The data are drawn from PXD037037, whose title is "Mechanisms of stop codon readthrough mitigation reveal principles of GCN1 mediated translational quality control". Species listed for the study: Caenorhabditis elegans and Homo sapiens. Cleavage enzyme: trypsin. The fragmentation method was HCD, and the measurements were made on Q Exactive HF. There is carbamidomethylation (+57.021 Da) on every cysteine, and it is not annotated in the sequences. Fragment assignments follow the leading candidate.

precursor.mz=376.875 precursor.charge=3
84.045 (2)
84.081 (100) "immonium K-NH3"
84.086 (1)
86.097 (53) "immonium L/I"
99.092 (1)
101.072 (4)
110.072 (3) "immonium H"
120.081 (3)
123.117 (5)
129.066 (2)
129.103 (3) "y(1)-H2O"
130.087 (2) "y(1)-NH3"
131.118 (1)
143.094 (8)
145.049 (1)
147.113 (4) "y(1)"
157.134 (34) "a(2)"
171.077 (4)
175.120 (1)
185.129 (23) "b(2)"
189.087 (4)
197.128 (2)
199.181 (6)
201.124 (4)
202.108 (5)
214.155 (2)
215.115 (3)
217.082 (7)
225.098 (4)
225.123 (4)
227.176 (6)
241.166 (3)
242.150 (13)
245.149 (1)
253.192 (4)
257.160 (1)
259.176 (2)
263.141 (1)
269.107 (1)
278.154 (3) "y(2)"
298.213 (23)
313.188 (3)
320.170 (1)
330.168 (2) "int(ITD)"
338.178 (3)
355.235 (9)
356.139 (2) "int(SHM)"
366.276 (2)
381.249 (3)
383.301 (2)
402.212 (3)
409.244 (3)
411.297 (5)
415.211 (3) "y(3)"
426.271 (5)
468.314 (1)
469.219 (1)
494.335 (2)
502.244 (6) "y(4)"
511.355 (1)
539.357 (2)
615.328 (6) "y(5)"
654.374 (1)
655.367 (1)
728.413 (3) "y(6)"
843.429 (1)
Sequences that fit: {"AITDIISHMK": 0.99}
Mods: none
Formula: C49H85N13O15S
Bond coverage: 7 of 9
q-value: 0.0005
Protein match: Leucine-rich PPR motif-containing protein, mitochondrial (mma-1, Q17974)
Position in protein: 215-224
Observed mass: 1127.603 Da